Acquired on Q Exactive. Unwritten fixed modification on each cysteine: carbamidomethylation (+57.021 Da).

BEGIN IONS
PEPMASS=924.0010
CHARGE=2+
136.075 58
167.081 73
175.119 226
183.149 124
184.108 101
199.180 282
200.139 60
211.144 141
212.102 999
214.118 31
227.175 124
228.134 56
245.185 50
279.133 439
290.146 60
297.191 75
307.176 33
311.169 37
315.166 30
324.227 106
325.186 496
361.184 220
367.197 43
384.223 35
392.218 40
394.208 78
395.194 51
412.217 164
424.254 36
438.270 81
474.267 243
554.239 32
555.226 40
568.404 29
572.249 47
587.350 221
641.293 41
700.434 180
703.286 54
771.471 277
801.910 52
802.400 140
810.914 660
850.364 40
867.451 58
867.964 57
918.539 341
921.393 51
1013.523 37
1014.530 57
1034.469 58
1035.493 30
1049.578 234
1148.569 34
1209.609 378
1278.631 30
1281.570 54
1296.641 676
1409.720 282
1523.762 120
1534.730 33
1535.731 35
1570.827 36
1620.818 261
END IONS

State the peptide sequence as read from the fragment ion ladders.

For precursor m/z 924.0010 and charge 2+: neutral mass 1845.987 Da.

The y-ion series, read from the C-terminus, with a start of 19.018 (water plus a proton):
y1 175.119: +156.101 = R
y2 290.146: +115.027 = D
y3 361.184: +71.038 = A
y4 474.267: +113.083 = L/I
y5 587.350: +113.083 = L/I
y6 700.434: +113.084 = L/I
y7 771.471: +71.037 = A
y8 918.539: +147.068 = F
y9 1049.578: +131.039 = M
y10 1209.609: +160.031 = C(+57.02)
y11 1296.641: +87.032 = S
y12 1409.720: +113.079 = L/I
y13 1523.762: +114.042 = N
y14 1620.818: +97.056 = P
From the last y ion to the whole peptide (MH+): 226.18 = a gap consistent with L/I + L/I

b ladder from the N-terminus, baseline proton = 1.007:
b2 227.175: +226.168 = a gap consistent with L/I + L/I
b3 324.227: +97.052 = P
b4 438.270: +114.043 = N

These steps get as far as [gap 226.168]PNLSCMFALLLADR, leaving the gaps open. L = Leu or Ile.

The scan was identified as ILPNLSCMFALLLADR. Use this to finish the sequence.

226.168: IL, 226.168 by calculation
The peptide's calculated mass is 1845.984 Da.

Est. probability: 0.99
Explained peaks: 175.119 (y1); 183.149 (int(LP-CO)); 184.108 (int(PN-CO)); 199.180 (a2); 200.139 (int(NL-CO)); 211.144 (int(LP)); 212.102 (int(PN)); 227.175 (b2); 228.134 (int(NL)); 290.146 (y2); 315.166 (int(NLS)); 324.227 (b3); 325.186 (int(LPN)); 361.184 (y3); 412.217 (int(PNLS)); 438.270 (b4); 474.267 (y4); 572.249 (int(PNLSC)); 587.350 (y5); 700.434 (y6); 703.286 (int(PNLSCM)); 771.471 (y7); 801.910 (y14-H2O²⁺); 802.400 (y14-NH3²⁺); 810.914 (y14²⁺); 867.451 (y15²⁺); 867.964 (y15²⁺ 13C); 918.539 (y8); 1049.578 (y9); 1209.609 (y10); 1278.631 (y11-H2O); 1296.641 (y11); 1409.720 (y12); 1523.762 (y13); 1620.818 (y14)